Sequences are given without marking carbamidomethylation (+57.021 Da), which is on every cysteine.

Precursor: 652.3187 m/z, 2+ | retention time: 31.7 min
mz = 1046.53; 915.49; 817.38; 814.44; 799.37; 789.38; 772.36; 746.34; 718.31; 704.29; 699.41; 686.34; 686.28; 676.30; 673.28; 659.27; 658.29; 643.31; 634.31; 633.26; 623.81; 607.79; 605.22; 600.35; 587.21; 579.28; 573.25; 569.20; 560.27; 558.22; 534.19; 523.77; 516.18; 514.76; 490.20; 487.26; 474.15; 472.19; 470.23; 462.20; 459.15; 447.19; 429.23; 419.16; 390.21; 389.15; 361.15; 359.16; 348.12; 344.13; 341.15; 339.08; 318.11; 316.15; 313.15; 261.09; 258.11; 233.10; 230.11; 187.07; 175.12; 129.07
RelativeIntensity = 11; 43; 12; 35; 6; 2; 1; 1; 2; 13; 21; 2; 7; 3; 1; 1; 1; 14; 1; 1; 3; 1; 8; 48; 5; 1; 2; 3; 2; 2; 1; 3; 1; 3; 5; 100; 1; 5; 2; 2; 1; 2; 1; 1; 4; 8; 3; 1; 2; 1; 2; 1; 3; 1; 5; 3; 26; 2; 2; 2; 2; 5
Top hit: AGEMTDVLPSQR - 0.99
PTMs: none
Chemical formula: C53H90N16O20S
Calculated mass: 1302.6238 Da
Cleavages seen: 9 of 11
Precursor neutral mass: 1302.623 Da
Order not shown by the fragments: A1-G2, S10-Q11
Interpreted peaks: [(175.12, "y1"), (390.21, "y3"), (487.26, "y4"), (600.35, "y5"), (699.41, "y6"), (814.44, "y7"), (915.49, "y8"), (1046.53, "y9"), (523.77, "y9^2"), (129.07, "b2"), (258.11, "b3"), (389.15, "b4"), (490.20, "b5"), (605.22, "b6"), (704.29, "b7"), (817.38, "b8"), (470.23, "y4-NH3"), (514.76, "y9-H2O^2"), (579.28, "y10-H2O^2"), (607.79, "y11-H2O^2"), (472.19, "b5-H2O"), (587.21, "b6-H2O"), (686.28, "b7-H2O"), (799.37, "b8-H2O"), (230.11, "a3"), (361.15, "a4"), (462.20, "a5"), (676.30, "a7"), (789.38, "a8"), (643.31, "precursor-H2O^2"), (187.07, "internal GE"), (233.10, "internal MT"), (261.09, "internal EM"), (313.15, "internal PSQ"), (316.15, "internal TDV"), (318.11, "internal GEM"), (348.12, "internal MTD"), (419.16, "internal GEMT"), (429.23, "internal TDVL"), (447.19, "internal MTDV")]

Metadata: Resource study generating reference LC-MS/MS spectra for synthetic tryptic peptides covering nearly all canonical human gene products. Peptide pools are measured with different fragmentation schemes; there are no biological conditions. Fragmentation = HCD. These are synthetic peptides, not a digest.